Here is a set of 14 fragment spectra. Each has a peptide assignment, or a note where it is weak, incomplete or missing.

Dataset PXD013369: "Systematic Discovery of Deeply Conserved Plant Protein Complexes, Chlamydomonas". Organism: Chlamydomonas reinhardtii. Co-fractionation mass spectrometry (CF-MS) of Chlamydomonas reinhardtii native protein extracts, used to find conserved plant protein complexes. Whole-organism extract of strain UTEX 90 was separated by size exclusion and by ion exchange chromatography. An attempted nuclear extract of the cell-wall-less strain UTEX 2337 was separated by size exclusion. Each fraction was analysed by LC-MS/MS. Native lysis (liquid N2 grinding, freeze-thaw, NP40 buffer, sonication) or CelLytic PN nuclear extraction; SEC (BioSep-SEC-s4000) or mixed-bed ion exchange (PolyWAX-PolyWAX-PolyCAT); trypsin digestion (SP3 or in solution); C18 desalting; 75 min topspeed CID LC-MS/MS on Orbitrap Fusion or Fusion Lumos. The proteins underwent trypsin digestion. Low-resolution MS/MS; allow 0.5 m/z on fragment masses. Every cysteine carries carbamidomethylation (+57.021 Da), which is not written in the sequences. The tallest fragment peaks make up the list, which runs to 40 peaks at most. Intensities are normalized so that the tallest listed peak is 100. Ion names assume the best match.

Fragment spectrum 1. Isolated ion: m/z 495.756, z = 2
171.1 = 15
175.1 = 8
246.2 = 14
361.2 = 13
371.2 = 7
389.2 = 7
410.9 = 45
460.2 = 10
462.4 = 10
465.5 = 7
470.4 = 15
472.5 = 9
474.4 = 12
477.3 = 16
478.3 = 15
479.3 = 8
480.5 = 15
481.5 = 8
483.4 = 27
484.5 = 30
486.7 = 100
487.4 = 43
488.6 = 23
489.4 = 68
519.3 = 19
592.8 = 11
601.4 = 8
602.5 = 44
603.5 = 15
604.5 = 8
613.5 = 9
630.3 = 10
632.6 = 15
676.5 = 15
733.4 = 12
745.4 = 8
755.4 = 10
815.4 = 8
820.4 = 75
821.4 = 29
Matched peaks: y1+ +R at 175.1; y2+ +A at 246.2; y3+ +D at 361.2; y4+ +Q at 489.4; y5+ +L at 602.5; y6+ +M at 733.4; y7+ +S at 820.4; y7++ at 410.9; y8++ +V at 460.2; b2+ +AV at 171.1; b4+ +SM at 389.2; b6+ +LQ at 630.3; b7+ +D at 745.4; b4-H2O+ at 371.2; precursor-H2O++ at 486.7; y5+ M+1 at 603.5; y7+ M+1 at 821.4
Assignment: AVSMLQDAR
Confidence in the match: 99%
From protein: Phospholipid:diacylglycerol transferase (PDAT1, H6V961) | Residues the ladder does not order: none

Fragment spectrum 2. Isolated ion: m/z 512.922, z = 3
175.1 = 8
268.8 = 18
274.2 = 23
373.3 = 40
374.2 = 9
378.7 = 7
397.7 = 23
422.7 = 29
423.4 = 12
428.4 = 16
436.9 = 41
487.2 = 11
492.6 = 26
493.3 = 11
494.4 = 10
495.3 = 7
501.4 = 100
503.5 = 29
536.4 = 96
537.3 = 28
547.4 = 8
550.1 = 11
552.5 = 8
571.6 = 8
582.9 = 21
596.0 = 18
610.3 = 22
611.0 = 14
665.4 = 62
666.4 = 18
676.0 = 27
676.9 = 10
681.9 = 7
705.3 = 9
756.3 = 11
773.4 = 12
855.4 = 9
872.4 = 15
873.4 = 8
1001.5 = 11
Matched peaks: y1+ +R at 175.1; y2+ +V at 274.2; y3+ +V at 373.3; y4+ +Y at 536.4; y4++ at 268.8; y5+ +E at 665.4; y10++ at 610.3; y11++ +M at 676.0; b6+ at 773.4; b7+ +V at 872.4; b7++ at 436.9; b8+ +E at 1001.5; b8++ at 501.4; b9++ +Y at 582.9; b11++ +VV at 681.9; b6-NH3+ at 756.3; b7-NH3+ at 855.4; y3+ M+1 at 374.2; y4+ M+1 at 537.3; y5+ M+1 at 666.4; b7+ M+1 at 873.4
Assignment: WMKPDDVEYVVR
Confidence in the match: 99%
From protein: Uncharacterized protein (CHLRE_06g278203v5, A0A2K3DP46) | Residues the ladder does not order: K3-D6

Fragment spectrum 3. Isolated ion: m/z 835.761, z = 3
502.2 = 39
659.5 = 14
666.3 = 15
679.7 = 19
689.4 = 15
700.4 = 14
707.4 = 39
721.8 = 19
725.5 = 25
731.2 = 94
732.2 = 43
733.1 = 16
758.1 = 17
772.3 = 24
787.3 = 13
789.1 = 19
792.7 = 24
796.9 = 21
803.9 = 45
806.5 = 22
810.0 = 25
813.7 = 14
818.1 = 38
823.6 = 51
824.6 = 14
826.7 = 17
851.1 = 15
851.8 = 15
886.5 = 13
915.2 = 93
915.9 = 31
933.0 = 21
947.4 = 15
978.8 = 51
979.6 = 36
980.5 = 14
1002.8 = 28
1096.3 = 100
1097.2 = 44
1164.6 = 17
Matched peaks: y6+ at 502.2; y19++ at 851.1; y20++ +A at 886.5; y21++ +G at 915.2; y22++ +Q at 978.8; y24++ +PH at 1096.3; y24+++ at 731.2; b15++ at 679.7; b22++ at 1002.8; b9-H2O+ at 787.3
Assignment: AATAPHQGAATRPGAAPPPPADGAAGAR
Confidence in the match: 90%
From protein: Uncharacterized protein (CHLRE_11g467719v5, A0A2K3D7T2) | Residues the ladder does not order: A1-A4, P5-H6, A10-A15, A16-D22, G23-R28

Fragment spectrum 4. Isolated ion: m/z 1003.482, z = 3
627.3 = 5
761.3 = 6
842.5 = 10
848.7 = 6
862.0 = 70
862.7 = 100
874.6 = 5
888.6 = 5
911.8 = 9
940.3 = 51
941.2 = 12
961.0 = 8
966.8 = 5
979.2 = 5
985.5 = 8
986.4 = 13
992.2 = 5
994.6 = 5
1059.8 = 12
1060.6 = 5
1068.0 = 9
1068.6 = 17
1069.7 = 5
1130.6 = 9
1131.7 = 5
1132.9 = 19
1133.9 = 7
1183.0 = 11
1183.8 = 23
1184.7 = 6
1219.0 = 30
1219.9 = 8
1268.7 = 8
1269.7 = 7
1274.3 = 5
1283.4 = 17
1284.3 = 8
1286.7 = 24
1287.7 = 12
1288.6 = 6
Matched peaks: y6+ at 627.3; y18++ at 862.0; y19++ +V at 911.8; y20++ +G at 940.3; y22++ +QQ at 1068.0; y23++ +E at 1132.9; y25++ +AT at 1219.0; y26++ +E at 1283.4; b11+ at 1130.6; b13+ +GV at 1286.7; y9-NH3+ at 994.6; b10-NH3+ at 985.5; b11+ M+1 at 1131.7; b13+ M+1 at 1287.7
Assignment: AEATAEATEQQGVPGSGAAAAEQQKPNPSGR
Confidence in the match: 90%
From protein: HECT-type E3 ubiquitin transferase (CHLRE_07g312900v5, A0A2K3DIG8) | Residues the ladder does not order: A1-A5, A7-T8, P14-K25, P26-R31

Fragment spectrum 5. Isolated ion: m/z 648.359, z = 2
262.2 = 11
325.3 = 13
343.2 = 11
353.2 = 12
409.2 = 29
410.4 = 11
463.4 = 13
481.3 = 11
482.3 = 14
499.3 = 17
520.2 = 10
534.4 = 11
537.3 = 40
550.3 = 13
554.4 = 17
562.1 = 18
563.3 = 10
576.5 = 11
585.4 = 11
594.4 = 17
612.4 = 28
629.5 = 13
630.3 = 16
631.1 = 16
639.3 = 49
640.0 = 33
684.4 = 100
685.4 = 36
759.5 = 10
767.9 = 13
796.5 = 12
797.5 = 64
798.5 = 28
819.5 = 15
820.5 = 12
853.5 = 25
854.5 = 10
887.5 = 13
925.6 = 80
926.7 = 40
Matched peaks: y2+ +SR at 262.2; y3+ +F at 409.2; y4+ +Q at 537.3; y5+ +F at 684.4; y6+ +I at 797.5; y7+ +Q at 925.6; y7++ at 463.4; b5+ at 499.3; b6+ +I at 612.4; b7+ +F at 759.5; b8+ +Q at 887.5; b4-H2O+ at 353.2; b5-H2O+ at 481.3; b5-NH3+ at 482.3; b6-H2O+ at 594.4; a4+ at 343.2; precursor-H2O++ at 639.3; y3+ M+1 at 410.4; y5+ M+1 at 685.4; y6+ M+1 at 798.5; y7+ M+1 at 926.7
Assignment: LGSIQIFQFSR
Confidence in the match: 99%
From protein: Uncharacterized protein (CHLRE_06g280050v5, A0A2K3DPK1) | Residues the ladder does not order: L1-I4, S10-R11

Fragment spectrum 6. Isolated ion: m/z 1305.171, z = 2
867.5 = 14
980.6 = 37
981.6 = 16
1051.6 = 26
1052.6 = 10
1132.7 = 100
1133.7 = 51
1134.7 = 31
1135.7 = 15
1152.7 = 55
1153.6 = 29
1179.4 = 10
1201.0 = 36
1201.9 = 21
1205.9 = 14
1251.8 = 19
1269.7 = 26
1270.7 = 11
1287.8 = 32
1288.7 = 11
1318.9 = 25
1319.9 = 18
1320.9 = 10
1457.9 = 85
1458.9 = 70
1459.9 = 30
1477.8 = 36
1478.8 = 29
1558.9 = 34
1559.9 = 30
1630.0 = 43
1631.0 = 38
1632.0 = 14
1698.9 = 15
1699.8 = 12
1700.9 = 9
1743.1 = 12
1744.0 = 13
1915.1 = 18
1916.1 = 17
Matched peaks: y11+ at 1132.7; y14+ +PLD at 1457.9; y15+ +T at 1558.9; y16+ +A at 1630.0; y17+ +I at 1743.1; y19+ +TA at 1915.1; b8+ at 867.5; b9+ +I at 980.6; b10+ +A at 1051.6; b11+ +T at 1152.7; b14+ +PLD at 1477.8; b9+ M+1 at 981.6; b10+ M+1 at 1052.6; y11+ M+1 at 1133.7; b11+ M+1 at 1153.6; y14+ M+1 at 1458.9; b14+ M+1 at 1478.8; y15+ M+1 at 1559.9; y16+ M+1 at 1631.0; y17+ M+1 at 1744.0; y19+ M+1 at 1916.1
Assignment: GHTNWVTAIATPLDPSSNTLLSASR
Confidence in the match: 90%
From protein: Small ribosomal subunit protein RACK1 (GBLP, P25387) | Residues the ladder does not order: G1-V6, T7-A8, P12-D14, P15-R25

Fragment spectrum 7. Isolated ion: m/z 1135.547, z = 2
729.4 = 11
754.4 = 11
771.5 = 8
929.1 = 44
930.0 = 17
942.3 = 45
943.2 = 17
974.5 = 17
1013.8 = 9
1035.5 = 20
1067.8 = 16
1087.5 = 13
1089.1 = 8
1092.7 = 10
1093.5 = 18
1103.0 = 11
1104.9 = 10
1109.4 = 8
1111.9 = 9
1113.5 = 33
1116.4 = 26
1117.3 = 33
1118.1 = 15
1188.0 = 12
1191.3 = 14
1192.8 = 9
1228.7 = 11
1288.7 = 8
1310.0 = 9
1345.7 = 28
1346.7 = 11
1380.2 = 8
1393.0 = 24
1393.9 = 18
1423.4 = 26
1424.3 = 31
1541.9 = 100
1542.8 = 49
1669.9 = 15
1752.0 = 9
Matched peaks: y6+ at 754.4; y11+ at 1288.7; y12+ +G at 1345.7; y14+ +PV at 1541.9; y14++ at 771.5; y15+ +Q at 1669.9; y18++ +VAW at 1013.8; b6+ at 729.4; y12+ M+1 at 1346.7; y14+ M+1 at 1542.8
Assignment: IMVAWQPVGFCAGVYDMAVR
Confidence in the match: 90%
From protein: Acyl-CoA oxidase (CHLRE_16g695100v5, A0A2K3CS90) | Residues the ladder does not order: I1-M2, V3-W5, P7-V8, F10-V14, Y15-R20

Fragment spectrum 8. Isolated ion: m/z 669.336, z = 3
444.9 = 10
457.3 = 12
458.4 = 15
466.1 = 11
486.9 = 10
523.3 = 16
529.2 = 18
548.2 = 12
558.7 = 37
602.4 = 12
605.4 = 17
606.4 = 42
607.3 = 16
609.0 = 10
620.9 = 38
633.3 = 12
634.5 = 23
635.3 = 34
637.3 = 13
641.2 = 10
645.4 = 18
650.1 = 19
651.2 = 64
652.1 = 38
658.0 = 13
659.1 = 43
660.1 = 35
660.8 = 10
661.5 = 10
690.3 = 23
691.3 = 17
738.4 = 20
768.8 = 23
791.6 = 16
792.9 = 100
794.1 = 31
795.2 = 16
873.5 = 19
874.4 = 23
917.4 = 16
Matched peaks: y7+ at 633.3; y8+ +G at 690.3; y13++ at 529.2; y15++ +PG at 606.4; y16++ +G at 635.3; b7+ at 738.4; b15++ at 659.1
Assignment: KLENGPVGPGPGGGVGGEGGDAK
Confidence in the match: 90%
From protein: Mediator complex subunit Med12 domain-containing protein (CHLRE_12g543850v5, A0A2K3D6P5) | Residues the ladder does not order: K1-V7, P9-G10, P11-V15, G17-K23

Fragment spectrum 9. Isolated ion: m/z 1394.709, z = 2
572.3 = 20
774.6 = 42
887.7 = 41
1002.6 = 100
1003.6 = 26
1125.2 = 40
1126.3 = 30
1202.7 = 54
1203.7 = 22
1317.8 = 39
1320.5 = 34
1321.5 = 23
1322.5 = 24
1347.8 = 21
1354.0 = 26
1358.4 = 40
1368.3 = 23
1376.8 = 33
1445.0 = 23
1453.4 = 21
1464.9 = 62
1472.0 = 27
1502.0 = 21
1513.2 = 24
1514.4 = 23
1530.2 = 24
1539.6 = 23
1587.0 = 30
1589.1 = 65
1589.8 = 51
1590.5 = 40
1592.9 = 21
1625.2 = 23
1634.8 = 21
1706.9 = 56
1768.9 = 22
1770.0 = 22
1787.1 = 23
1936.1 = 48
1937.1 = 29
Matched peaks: y5+ at 572.3; y7+ +SD at 774.6; y8+ +L at 887.7; y9+ +D at 1002.6; y11+ +SI at 1202.7; y12+ +D at 1317.8; y13+ +F at 1464.9; y14+ +Q at 1592.9; y15+ +N at 1706.9; y17+ +TQ at 1936.1; b14+ at 1472.0; b15+ +D at 1587.0; b17+ +SI at 1787.1; b17-H2O+ at 1768.9; y9+ M+1 at 1003.6; y11+ M+1 at 1203.7; y17+ M+1 at 1937.1
Assignment: IAAIENLGATQNQFDSIDLSDNAIVR
Confidence in the match: 90%
From protein: U2A'/phosphoprotein 32 family A C-terminal domain-containing protein (CHLRE_16g679600v5, A0A2K3CV63) | Residues the ladder does not order: I1-A9, T10-Q11, S16-I17, S20-D21, N22-R26

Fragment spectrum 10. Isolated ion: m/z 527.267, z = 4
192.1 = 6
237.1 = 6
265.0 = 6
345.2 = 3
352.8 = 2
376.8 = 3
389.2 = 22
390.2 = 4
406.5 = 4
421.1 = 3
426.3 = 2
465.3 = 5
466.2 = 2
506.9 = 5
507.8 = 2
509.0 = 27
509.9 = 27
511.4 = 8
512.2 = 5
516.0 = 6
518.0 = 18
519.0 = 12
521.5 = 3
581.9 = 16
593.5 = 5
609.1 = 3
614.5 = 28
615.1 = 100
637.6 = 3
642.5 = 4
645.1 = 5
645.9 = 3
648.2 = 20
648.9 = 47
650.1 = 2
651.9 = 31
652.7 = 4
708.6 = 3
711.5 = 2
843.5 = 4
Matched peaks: y3+ +HNR at 426.3; y11++ at 708.6; y14+++ +NNV at 581.9; y15+++ +V at 615.1; b2+ +YT at 265.0; a2+ at 237.1
Assignment: YTVNNVKDLELLMM[+15.9949]HNR
Confidence in the match: 50%
Other contenders: YTVNNVKDLELLM[+15.9949]MHNR (45%)
The site of the modification is ambiguous.
From protein: Uncharacterized protein (CHLRE_06g289550v5, A8J2G4)

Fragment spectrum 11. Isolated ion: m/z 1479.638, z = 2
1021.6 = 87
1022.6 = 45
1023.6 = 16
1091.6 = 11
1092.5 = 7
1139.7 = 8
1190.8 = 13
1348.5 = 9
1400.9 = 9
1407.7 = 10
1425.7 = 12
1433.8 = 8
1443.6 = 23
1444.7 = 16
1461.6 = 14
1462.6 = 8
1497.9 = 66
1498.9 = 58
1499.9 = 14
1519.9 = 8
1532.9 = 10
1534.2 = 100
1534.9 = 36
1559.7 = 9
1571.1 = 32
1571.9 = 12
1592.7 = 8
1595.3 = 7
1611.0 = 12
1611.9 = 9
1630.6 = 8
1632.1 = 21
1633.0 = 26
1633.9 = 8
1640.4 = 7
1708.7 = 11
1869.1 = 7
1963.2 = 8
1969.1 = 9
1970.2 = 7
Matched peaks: y10+ at 1091.6; y11+ +V at 1190.8; y13+ +PL at 1400.9; y14+ +P at 1497.9; y15+ +L at 1611.0; y19+ at 1969.1; y28++ at 1407.7; b15+ at 1348.5; b16+ +L at 1461.6; b16-H2O+ at 1443.6; y10+ M+1 at 1092.5; b16-H2O+ M+1 at 1444.7; b16+ M+1 at 1462.6; y14+ M+1 at 1498.9; y15+ M+1 at 1611.9; y19+ M+1 at 1970.2
Assignment: GSGGGDDDEEAGGEDLPPLVECDAAADIVK
Confidence in the match: 60%

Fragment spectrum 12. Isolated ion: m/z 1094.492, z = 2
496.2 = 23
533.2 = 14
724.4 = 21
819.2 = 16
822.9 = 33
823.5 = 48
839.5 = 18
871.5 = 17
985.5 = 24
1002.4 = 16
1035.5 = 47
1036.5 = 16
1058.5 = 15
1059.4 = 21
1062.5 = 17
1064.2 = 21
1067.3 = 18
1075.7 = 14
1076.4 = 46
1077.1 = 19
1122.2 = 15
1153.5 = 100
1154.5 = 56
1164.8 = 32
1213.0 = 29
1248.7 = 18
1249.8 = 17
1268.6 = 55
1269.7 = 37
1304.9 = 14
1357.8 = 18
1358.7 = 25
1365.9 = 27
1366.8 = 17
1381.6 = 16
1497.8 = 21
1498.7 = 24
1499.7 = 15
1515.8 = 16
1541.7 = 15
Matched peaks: y4+ at 496.2; y6+ +DI at 724.4; y7+ +F at 871.5; y8+ +N at 985.5; y10+ +PA at 1153.5; y11+ +D at 1268.6; y12+ +I at 1381.6; y13+ +C at 1541.7; b9+ at 1035.5; b9+ M+1 at 1036.5; y10+ M+1 at 1154.5; y11+ M+1 at 1269.7
Assignment: GQSVM[+15.9949]QCIDPANFDIYTGR
Confidence in the match: 99%
From protein: Uncharacterized protein (CHLRE_07g321400v5, A0A2K3DJ22) | Residues the ladder does not order: G1-Q6, P10-A11, D14-I15, Y16-R19

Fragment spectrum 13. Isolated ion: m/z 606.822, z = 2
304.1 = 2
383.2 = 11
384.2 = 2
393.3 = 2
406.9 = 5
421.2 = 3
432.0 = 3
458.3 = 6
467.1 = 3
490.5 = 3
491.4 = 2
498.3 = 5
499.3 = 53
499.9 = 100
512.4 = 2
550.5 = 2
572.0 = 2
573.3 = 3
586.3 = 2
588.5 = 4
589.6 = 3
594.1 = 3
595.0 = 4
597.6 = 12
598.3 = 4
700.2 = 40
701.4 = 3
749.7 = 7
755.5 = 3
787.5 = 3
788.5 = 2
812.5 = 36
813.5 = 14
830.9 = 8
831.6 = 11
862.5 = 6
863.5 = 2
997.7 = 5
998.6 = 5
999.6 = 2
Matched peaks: y4+ at 458.3; y5+ +D at 573.3; y8+ +PAA at 812.5; y8++ at 406.9; y9+ +W at 998.6; y9++ at 499.9; y10++ +T at 550.5; b4+ at 498.3; b7+ +AAD at 755.5; b3-H2O+ at 383.2; precursor-H2O++ at 597.6; b3-H2O+ M+1 at 384.2; y8+ M+1 at 813.5; y9+ M+1 at 999.6
Assignment: ITWPAADPSVR
Confidence in the match: 99%
From protein: Nucleotide-diphospho-sugar transferase domain-containing protein (CHLRE_07g347750v5, A0A2K3DL22) | Residues the ladder does not order: P8-R11

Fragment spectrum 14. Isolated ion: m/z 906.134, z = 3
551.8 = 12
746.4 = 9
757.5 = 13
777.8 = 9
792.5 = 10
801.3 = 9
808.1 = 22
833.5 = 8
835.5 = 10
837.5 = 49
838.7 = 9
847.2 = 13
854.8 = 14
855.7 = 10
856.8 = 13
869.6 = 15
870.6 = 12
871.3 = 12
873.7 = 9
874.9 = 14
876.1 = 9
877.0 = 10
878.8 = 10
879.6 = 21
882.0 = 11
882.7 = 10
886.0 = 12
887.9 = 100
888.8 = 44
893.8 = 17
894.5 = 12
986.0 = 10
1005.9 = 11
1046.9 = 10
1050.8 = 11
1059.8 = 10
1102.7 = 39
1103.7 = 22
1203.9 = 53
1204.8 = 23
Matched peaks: y6+ at 835.5; y9+ +PVA at 1102.7; y17++ at 986.0; y18++ +F at 1059.8; b6+ at 746.4; b13++ at 757.5; b14++ +T at 808.1; b15++ +P at 856.8; b18++ or y8+ at 1005.9; y10+ or b21++ at 1203.9; y9+ M+1 at 1103.7
Assignment: EIGLWFPEGVAQWTPVAKPWIYE
Confidence in the match: 90%
From protein: Nucleoside diphosphate kinase (CHLRE_16g650550v5, A8J9H8) | Residues the ladder does not order: E1-W5, P7-W13, V16-A17, K18-E23